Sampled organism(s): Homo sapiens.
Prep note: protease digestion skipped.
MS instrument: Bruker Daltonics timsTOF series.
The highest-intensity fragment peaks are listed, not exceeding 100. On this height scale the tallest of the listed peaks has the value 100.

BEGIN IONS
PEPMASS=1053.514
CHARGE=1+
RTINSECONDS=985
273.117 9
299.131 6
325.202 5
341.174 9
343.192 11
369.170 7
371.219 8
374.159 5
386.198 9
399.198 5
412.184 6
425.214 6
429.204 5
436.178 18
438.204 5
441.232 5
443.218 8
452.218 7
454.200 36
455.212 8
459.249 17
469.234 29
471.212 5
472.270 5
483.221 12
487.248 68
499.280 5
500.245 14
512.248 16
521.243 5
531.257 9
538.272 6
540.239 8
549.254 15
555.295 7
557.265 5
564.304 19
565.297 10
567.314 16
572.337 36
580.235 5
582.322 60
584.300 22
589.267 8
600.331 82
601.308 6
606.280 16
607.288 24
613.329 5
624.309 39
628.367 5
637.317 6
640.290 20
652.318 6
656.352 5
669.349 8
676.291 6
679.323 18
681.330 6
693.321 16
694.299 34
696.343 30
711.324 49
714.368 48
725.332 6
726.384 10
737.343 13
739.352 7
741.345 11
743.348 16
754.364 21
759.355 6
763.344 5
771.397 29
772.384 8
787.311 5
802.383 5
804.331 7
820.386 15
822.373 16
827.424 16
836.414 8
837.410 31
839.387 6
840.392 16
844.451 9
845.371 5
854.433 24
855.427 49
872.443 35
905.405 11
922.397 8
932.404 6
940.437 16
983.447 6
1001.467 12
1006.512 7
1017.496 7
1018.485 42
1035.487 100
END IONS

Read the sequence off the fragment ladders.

The precursor appears at m/z 1053.514 with charge 1+; its neutral mass is 1052.507 Da.

y series from the C-terminal end, starting value H2O + H+ (19.018):
y? 454.200: +435.182 = a stretch that the mass alone does not identify
y? 624.309: +170.109 = a mass that would fit A + V, or G + L/I
y? 711.324: +87.015 = S
y? 839.387: +128.063 = Q
y? 940.437: +101.050 = T
The gap from the last y ion to the whole peptide (MH+) is 113.08, which corresponds to L/I

b-ion series, N-terminus onward, starting at 1.007 (a proton):
b? 343.192: +342.185 = a mass that would fit R + W
b? 487.248: +144.056 = a mass that would fit G + S
b? 600.331: +113.083 = L/I
b? 714.368: +114.037 = N
b? 771.397: +57.029 = G
b? 872.443: +101.046 = T
The last b ion falls 163.06 short of MH+ minus water, which corresponds to Y

Between the cleavages of b 487.248 and y 624.309, by the precursor mass: 57.04 = G

So the match is LTQSGINGTY, and its mass works out to 1052.514 Da. Caveat: nothing in these steps tells L from I.

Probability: 99%
Explained peaks: {"internal QSG": 273.117, "b3+": 343.192, "internal TQSG": 374.159, "internal QSGI": 386.198, "y4-H2O+": 436.178, "y4+": 454.200, "a5+": 459.249, "b5-H2O+": 469.234, "b5+": 487.248, "y5-H2O+": 549.254, "a6+": 572.337, "b6-H2O+": 582.322, "b6+": 600.331, "y6-H2O+": 606.280, "y6-NH3+": 607.288, "y6+": 624.309, "y7-H2O+": 693.321, "y7-NH3+": 694.299, "b7-H2O+": 696.343, "y7+": 711.324, "b7+": 714.368, "b8-NH3+": 754.364, "b8+": 771.397, "y8-NH3+": 822.373, "y8+": 839.387, "a9+": 844.451, "b9-H2O+": 854.433, "b9-NH3+": 855.427, "b9+": 872.443, "y9-H2O+": 922.397, "y9+": 940.437, "precursor-H2O+": 1035.487}